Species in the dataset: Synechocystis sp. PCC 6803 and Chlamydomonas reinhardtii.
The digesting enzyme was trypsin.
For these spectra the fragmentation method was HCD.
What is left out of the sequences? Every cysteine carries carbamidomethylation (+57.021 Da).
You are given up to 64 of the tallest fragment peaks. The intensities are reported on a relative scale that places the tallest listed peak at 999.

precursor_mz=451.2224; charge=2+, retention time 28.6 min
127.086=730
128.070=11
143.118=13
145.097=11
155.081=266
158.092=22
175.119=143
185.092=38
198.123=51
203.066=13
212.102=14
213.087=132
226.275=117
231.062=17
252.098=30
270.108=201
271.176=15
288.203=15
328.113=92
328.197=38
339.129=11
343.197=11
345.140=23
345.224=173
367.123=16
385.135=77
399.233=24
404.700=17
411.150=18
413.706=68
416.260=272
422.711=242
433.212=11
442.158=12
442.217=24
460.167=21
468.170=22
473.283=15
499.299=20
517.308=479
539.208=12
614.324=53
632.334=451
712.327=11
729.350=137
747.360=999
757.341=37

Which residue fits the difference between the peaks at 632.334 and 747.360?
The gap amounts to 115.026; the matching residue is aspartate (D) at residue mass 115.027.

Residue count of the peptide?
Residue count: 9.

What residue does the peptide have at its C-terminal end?
Arginine, R.

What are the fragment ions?
127.086 = a2, 155.081 = b2, 158.092 = y1-NH3, 175.119 = y1, 185.092 = internal PD-CO, 203.066 = internal DD-CO, 213.087 = internal PD, 231.062 = internal DD, 252.098 = b3-H2O, 270.108 = b3, 271.176 = y2-NH3, 288.203 = y2, 328.113 = internal PDD, 328.197 = y3-NH3, 343.197 = internal TAGI, 345.140 = internal DTAG, 345.224 = y3, 367.123 = b4-H2O, 385.135 = b4, 399.233 = y4-NH3, 413.706 = y8-H2O++, 416.260 = y4, 422.711 = y8++, 442.217 = precursor-H2O++, 468.170 = b5-H2O, 499.299 = y5-H2O, 517.308 = y5, 539.208 = b6-H2O, 614.324 = y6-H2O, 632.334 = y6, 729.350 = y7-H2O, 747.360 = y7

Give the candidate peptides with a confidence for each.
GPDDTAGIR
Conf.: 99%

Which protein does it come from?
Methionine aminopeptidase (CHLRE_06g279750v5, A8J1Z0, Chlamydomonas reinhardtii), residues 127 to 135.